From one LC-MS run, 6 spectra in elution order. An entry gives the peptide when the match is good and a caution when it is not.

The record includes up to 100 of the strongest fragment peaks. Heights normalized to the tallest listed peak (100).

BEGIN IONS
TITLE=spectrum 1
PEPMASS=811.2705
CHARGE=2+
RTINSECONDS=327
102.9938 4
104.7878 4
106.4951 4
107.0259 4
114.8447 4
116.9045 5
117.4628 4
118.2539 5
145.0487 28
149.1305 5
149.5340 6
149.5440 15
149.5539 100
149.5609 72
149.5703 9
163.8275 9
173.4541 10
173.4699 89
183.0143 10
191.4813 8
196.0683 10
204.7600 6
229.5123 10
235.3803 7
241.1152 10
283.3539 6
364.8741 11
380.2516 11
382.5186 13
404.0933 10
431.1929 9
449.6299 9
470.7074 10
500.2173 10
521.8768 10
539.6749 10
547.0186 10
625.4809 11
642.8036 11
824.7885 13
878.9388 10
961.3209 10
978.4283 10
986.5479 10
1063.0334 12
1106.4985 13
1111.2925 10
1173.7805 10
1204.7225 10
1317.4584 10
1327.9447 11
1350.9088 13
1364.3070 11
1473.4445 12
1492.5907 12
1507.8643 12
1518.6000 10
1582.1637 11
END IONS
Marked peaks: none made
Rank 1: unknown

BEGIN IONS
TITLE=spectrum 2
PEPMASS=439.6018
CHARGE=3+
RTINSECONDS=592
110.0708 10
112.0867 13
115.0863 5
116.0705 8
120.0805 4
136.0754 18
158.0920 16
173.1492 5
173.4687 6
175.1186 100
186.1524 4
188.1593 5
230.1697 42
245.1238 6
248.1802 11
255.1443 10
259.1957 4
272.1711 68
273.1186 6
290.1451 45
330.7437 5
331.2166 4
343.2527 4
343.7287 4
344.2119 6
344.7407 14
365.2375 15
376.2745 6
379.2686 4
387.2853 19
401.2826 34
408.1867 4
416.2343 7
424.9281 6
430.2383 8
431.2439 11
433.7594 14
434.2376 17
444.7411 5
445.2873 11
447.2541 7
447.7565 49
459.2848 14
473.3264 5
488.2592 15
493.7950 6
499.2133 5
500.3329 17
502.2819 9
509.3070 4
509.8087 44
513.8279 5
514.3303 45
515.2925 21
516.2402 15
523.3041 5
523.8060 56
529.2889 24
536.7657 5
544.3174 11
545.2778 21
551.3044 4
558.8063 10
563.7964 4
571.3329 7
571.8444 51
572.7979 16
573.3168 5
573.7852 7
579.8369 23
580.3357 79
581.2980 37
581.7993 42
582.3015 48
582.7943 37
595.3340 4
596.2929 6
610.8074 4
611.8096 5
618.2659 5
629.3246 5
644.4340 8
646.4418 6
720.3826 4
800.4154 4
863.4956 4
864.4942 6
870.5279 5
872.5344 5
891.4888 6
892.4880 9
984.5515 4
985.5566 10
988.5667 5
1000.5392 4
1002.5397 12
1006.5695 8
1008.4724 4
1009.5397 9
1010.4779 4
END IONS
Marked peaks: 175.12 y1, 290.15 y2, 516.24 y4, 629.32 y5, 493.80 y6^2+, 331.22 b1, 344.74 b2^2+, 401.28 b3^2+, 514.33 b5^2+, 571.84 b6^2+, 158.09 y1-17, 273.12 y2-17, 499.21 y4-17, 112.09 immonium R-17, 230.17 intact tag
Rank 1: [TMT6plex]-TK[TMT6plex]LPEDR, low, 60%; something else, low, 40%

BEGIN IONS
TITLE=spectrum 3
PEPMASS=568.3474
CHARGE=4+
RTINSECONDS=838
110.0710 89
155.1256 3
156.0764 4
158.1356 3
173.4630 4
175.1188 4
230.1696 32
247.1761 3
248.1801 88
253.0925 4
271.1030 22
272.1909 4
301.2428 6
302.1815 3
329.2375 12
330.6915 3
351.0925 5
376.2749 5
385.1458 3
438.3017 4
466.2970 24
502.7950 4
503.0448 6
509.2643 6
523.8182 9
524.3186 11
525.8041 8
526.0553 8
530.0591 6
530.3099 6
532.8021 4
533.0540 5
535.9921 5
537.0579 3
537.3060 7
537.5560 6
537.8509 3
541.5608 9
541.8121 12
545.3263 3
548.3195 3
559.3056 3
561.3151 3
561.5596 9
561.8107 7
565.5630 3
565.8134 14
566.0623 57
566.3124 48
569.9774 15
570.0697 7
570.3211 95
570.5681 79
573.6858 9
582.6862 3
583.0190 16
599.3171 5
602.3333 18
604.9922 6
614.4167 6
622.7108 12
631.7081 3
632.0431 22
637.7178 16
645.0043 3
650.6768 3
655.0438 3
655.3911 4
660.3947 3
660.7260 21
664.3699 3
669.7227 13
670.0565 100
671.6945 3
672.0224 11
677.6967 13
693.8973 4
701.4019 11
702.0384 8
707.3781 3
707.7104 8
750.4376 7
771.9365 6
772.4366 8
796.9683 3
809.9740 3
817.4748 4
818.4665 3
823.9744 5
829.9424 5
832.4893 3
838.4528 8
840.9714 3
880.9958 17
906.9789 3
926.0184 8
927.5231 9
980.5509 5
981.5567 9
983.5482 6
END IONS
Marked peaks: none made
Rank 1: no confident match

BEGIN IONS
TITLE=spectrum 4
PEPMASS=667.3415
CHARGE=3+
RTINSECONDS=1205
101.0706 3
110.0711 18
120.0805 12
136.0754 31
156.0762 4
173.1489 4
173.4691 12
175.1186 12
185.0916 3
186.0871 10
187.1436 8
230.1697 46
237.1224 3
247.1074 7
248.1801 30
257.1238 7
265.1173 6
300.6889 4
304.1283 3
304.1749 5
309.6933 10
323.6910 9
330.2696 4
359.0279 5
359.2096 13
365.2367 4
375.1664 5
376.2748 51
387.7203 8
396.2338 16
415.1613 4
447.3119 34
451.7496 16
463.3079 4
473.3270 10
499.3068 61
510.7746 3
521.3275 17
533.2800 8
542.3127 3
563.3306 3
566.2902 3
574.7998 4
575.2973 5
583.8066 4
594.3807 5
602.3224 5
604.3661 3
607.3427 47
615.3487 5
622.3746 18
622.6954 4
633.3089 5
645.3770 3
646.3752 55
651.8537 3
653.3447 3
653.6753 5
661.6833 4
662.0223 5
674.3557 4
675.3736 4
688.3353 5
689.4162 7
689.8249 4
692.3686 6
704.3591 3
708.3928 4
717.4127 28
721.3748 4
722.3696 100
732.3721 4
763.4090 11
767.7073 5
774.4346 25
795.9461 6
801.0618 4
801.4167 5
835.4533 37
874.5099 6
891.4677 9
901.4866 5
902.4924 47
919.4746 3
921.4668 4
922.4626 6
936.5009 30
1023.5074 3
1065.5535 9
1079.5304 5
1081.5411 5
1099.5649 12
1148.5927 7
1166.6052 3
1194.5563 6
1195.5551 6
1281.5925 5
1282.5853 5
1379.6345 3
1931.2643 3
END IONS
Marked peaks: none made
Rank 1: unknown

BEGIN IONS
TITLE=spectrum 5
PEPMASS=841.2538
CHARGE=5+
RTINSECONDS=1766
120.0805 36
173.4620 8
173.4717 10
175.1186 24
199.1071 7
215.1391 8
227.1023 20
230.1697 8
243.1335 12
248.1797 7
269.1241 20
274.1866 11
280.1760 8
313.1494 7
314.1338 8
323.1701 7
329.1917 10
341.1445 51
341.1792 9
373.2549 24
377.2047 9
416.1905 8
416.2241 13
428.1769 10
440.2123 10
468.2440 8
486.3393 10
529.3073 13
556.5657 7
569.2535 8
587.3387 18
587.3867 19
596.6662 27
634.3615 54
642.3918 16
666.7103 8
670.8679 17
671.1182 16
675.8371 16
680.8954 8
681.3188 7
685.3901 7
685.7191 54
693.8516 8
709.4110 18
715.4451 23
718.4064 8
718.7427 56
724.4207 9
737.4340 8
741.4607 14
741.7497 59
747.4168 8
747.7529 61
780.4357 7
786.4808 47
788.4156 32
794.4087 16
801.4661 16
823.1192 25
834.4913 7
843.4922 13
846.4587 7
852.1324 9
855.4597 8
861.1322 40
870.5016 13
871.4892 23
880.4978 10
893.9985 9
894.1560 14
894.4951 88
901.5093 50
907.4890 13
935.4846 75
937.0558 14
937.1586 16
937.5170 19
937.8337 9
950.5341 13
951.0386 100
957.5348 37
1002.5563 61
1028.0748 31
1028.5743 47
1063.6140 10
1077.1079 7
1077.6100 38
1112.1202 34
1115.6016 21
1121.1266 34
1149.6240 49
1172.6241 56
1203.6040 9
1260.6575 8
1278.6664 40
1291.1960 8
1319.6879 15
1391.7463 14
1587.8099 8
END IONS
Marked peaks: none made
Rank 1: not identified
Several fragments fit a peptide of similar m/z: [TMT6plex]-M[Oxidation]PISNFPGNFGSASEVIISGPR [z=3] - 175.12 y1, 329.19 y3, 416.22 y4, 529.31 y5, 587.34 b3, 642.39 y6, 741.46 y7, 788.42 b5, 870.50 y8, 935.48 b6, 957.53 y9, 1028.57 y10, 1115.60 y11, 1172.62 y12, 1203.60 b9, 1319.69 y13, 1587.81 y16

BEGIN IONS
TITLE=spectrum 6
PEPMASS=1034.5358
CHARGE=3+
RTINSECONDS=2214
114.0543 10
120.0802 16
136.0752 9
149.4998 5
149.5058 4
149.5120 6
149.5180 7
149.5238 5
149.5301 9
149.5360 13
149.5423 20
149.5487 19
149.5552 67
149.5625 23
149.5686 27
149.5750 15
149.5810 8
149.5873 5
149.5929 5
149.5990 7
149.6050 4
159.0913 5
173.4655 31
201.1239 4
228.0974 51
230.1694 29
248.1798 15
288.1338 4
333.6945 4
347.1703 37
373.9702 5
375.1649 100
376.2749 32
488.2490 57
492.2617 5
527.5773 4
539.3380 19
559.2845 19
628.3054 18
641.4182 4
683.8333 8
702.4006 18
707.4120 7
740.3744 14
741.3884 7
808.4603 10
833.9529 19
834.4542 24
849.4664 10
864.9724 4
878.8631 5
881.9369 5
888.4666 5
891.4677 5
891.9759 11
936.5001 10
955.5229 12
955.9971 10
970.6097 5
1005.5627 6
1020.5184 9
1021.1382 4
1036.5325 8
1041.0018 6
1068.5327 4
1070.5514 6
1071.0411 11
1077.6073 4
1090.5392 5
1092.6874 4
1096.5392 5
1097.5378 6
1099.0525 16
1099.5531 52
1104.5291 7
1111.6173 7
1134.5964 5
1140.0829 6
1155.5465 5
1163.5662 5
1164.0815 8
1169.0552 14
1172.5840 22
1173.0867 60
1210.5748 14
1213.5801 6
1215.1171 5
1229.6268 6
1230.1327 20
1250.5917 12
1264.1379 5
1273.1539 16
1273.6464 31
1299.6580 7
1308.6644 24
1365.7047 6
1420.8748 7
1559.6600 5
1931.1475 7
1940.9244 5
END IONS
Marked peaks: none made
Rank 1: unknown

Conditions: Organism(s): Thermochaetoides thermophila. Conditions of this sample: strain: CGMCC 3.17990; material: mycelium; medium: CCM medium; time: 3 days growth; temperature: 30, 50 and 55 °C mixed in one TMT set; fraction: 18. The protease used was trypsin. Data were collected with HCD fragmentation on Q Exactive Plus.